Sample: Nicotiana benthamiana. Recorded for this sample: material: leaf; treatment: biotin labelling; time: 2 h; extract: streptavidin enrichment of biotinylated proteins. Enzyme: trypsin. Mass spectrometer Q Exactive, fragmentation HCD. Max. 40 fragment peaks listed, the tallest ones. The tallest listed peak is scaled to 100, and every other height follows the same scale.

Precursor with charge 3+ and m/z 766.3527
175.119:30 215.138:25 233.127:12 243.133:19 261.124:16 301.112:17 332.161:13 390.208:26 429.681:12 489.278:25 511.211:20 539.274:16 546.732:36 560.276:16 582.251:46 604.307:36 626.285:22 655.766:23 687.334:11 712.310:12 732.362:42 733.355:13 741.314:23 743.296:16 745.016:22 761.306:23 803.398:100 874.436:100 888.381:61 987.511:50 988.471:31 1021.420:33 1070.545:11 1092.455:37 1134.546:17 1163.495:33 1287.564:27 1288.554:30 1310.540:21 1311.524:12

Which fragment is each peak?
175.119 y1, 233.127 internal-PY-CO, 261.124 internal-PY, 332.161 internal-PYA, 390.208 y3, 429.681 b8 2+, 489.278 y4, 511.211 b9 2+, 546.732 b10 2+, 582.251 b11 2+, 604.307 y5, 655.766 b12 2+, 712.310 b13 2+, 732.362 y6, 743.296 b7-H2O, 745.016 p-CH4SO 3+, 761.306 b7, 803.398 y7, 874.436 y8, 987.511 y9, 1021.420 b9, 1092.455 b10, 1134.546 y10, 1163.495 b11, 1310.540 b12

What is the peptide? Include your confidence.
#1 ADRDESSPYAAM[Oxidation]LAAQDVSQR, probability 99%